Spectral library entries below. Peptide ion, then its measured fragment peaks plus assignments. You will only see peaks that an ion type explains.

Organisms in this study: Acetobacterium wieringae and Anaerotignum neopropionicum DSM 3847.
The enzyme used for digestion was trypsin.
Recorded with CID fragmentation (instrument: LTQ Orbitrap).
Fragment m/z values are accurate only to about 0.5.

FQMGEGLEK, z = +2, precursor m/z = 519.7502
* 259.1   11 (b2-NH3)
* 276.1   36 (b2 or y2)
* 407.2   11 (b3)
* 510.9   40 (precursor-H2O²⁺)
* 632.4   34 (y6)
* 633.4   3 (y6 iso1)
* 763.4   100 (y7)
* 764.5   21 (y7 iso1)
* 864.4   3 (a8)
Confidence: very strong

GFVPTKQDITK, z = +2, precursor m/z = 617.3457
* 177.1   3 (a2)
* 205.0   7 (b2)
* 248.2   5 (y2)
* 304.2   4 (b3)
* 361.4   7 (y3)
* 456.8   12 (y8-H2O²⁺)
* 466.0   100 (y8²⁺)
* 476.3   4 (y4)
* 515.3   24 (y9²⁺)
* 608.2   32 (precursor-H2O²⁺)
* 732.5   10 (y6)
* 833.6   6 (y7)
* 873.5   17 (b8)
* 874.4   4 (b8 iso1)
* 912.5   7 (y8-H2O)
* 930.4   90 (y8)
* 931.5   16 (y8 iso1)
* 986.5   6 (b9)
Confidence: very strong

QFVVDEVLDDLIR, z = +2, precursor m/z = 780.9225
* 288.3   9 (y2)
* 358.2   9 (b3-NH3)
* 375.2   11 (b3)
* 401.3   7 (y3)
* 516.3   12 (y4)
* 571.2   7 (b5-H2O)
* 631.4   16 (y5)
* 643.5   9 (y11²⁺)
* 744.5   29 (y6)
* 771.9   100 (precursor-H2O²⁺)
* 799.4   5 (b7-H2O)
* 800.4   9 (b7-NH3)
* 843.5   17 (y7)
* 913.4   8 (b8-NH3)
* 972.5   24 (y8)
* 1045.5   5 (b9)
* 1087.7   17 (y9)
* 1186.8   23 (y10)
* 1285.8   9 (y11)
Confidence: very strong

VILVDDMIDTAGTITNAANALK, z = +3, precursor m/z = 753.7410
* 445.4   12 (y4)
* 537.4   8 (y11²⁺)
* 701.4   21 (y7)
* 872.7   15 (b17²⁺)
* 881.6   9 (b8-H2O)
* 899.7   8 (b8)
* 908.1   27 (b18²⁺)
* 915.5   9 (y9)
* 967.7   16 (y19²⁺)
* 1014.8   57 (b9)
* 1016.9   21 (y10)
* 1024.1   46 (y20²⁺)
* 1057.0   100 (b21²⁺)
* 1073.7   10 (y11)
Confidence: strong